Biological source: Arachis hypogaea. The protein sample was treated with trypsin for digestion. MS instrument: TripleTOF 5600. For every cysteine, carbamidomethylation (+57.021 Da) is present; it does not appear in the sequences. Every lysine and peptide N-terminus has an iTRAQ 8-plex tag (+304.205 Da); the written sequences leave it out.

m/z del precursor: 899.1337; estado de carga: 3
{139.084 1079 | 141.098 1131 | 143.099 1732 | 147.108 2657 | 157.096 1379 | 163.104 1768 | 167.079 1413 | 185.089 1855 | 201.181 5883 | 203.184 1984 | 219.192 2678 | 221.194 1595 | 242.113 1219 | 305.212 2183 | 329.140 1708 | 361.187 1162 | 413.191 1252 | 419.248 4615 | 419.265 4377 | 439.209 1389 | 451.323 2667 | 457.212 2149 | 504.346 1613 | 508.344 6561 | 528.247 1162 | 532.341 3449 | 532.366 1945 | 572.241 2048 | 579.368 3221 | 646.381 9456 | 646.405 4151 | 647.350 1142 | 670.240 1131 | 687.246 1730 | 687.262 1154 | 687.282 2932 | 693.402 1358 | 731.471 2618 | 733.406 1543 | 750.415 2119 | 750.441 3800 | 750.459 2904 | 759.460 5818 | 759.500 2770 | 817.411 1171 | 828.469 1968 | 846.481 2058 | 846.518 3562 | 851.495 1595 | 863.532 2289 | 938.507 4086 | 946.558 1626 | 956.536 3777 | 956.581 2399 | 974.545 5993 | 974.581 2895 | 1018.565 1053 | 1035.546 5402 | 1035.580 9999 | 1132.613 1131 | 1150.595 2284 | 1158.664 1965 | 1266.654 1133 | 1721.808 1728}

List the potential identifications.
NLNISQPSGSQDDPSTGNAGK
Confidence in the match: 99%
Next best: none close

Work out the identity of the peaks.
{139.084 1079 [?] | 141.098 1131 [?] | 143.099 1732 [?] | 147.108 2657 [?] | 157.096 1379 [?] | 163.104 1768 [?] | 167.079 1413 [?] | 185.089 1855 [?] | 201.181 5883 [?] | 203.184 1984 [?] | 219.192 2678 [?] | 221.194 1595 [?] | 242.113 1219 [PSG internal] | 305.212 2183 [whole tag] | 329.140 1708 [?] | 361.187 1162 [?] | 413.191 1252 [?] | 419.248 4615 [b1] | 419.265 4377 [?] | 439.209 1389 [?] | 451.323 2667 [y1] | 457.212 2149 [?] | 504.346 1613 [a2] | 508.344 6561 [y2] | 528.247 1162 [?] | 532.341 3449 [b2] | 532.366 1945 [?] | 572.241 2048 [?] | 579.368 3221 [y3] | 646.381 9456 [b3] | 646.405 4151 [?] | 647.350 1142 [?] | 670.240 1131 [?] | 687.246 1730 [?] | 687.262 1154 [?] | 687.282 2932 [?] | 693.402 1358 [?] | 731.471 2618 [a4] | 733.406 1543 [y5-17] | 750.415 2119 [?] | 750.441 3800 [y5] | 750.459 2904 [?] | 759.460 5818 [b4] | 759.500 2770 [?] | 817.411 1171 [?] | 828.469 1968 [?] | 846.481 2058 [?] | 846.518 3562 [?] | 851.495 1595 [y6] | 863.532 2289 [?] | 938.507 4086 [y7] | 946.558 1626 [a6] | 956.536 3777 [b6-18] | 956.581 2399 [?] | 974.545 5993 [b6] | 974.581 2895 [?] | 1018.565 1053 [y8-17] | 1035.546 5402 [?] | 1035.580 9999 [y8] | 1132.613 1131 [y9-18] | 1150.595 2284 [y9] | 1158.664 1965 [b8] | 1266.654 1133 [?] | 1721.808 1728 [y15]}

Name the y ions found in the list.
y1, y2, y3, y5, y6, y7, y8, y9 and y15.